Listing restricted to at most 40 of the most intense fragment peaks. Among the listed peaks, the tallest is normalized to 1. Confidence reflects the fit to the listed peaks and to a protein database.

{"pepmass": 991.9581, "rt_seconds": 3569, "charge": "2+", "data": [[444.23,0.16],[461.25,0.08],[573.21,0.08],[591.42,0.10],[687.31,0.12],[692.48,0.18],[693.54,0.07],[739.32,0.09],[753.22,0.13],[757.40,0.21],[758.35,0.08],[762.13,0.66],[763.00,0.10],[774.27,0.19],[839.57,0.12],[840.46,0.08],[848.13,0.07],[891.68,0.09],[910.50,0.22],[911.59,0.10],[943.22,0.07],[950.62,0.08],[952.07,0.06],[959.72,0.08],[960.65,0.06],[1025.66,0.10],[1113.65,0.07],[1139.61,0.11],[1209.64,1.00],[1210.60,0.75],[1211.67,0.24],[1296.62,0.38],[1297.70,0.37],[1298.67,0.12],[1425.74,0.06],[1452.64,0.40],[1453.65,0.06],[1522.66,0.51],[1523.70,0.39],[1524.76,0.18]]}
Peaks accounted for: y5+ = 591.42 | y6+ +T = 692.48 | y7+ +F = 839.57 | y8+ +A = 910.50 | y9+ +D = 1025.66 | y11+ +PS = 1209.64 | y12+ +S = 1296.62 | y13+ +E = 1425.74 | y14+ +P = 1522.66 | y14++ = 762.13 | y16++ +GD = 848.13 | y17++ +S = 891.68 | b5+ = 461.25 | b7+ +PE = 687.31 | b8+ +S = 774.27 | b8-NH3+ = 757.40 | y4+ or b5-NH3+ = 444.23 | y6+ M+1 = 693.54 | b8-NH3+ M+1 = 758.35 | y7+ M+1 = 840.46 | y8+ M+1 = 911.59 | y11+ M+1 = 1210.60 | y12+ M+1 = 1297.70 | y14+ M+1 = 1523.70
Sequences that fit:
- NSSGDPESPSDAFTFVVAR, 0.99
Mass error: -0.1 ppm
Cleavages seen: 11 of 18
Measured neutral mass: 1981.902 Da
Residues whose order the peaks leave open: N1-S2, G4-D5, P9-S10, F15-R19

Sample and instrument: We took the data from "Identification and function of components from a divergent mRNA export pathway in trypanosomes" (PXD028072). The biological source of the sample is Trypanosoma cruzi Dm28c. Sample details: strain: Dm28c; treatment: pull-down bait TcSub2. The digest was prepared with trypsin. MS/MS acquired on LTQ Orbitrap XL ETD. MS2 resolution: low (0.5 m/z tolerance).